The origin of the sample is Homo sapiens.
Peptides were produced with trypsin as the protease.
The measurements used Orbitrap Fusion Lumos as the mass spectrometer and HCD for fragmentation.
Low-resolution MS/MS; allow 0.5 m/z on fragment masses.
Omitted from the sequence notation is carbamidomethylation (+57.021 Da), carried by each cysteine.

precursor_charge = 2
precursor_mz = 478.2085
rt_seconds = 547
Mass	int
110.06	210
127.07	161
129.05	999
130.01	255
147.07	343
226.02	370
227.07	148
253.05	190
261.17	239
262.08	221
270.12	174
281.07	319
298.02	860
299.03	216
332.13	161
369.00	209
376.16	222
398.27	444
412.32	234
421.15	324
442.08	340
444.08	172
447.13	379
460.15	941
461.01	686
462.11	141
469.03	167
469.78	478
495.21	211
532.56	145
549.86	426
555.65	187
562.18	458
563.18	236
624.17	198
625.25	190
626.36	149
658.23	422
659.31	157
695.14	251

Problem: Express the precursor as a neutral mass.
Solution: Applying (m/z − 1.00728) × 2 yields 954.402 Da.

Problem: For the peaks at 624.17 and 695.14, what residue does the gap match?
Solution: Between the peaks lies a gap of 70.97, matching alanine (A), for which the residue mass is 71.04.

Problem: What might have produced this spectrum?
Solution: CHYYANK - confident

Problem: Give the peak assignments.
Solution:
110.06  H immonium
129.05  y1-H2O
147.07  y1
261.17  y2
270.12  a2
298.02  b2
332.13  y3
398.27  y6++
469.03  p-H2O++
495.21  y4
624.17  b4
658.23  y5
659.31  y5 iso1
695.14  b5

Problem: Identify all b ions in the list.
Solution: b2, b4 and b5.

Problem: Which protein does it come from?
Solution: Collagen alpha-2(IV) chain (COL4A2, P08572), residues 1665 to 1671.

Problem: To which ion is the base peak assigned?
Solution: m/z 129.05 represents y1-H2O, namely the last residue (K), charge 1+ after loss of water.

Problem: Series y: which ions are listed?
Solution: y1, y2, y3, y4, y5 and y6.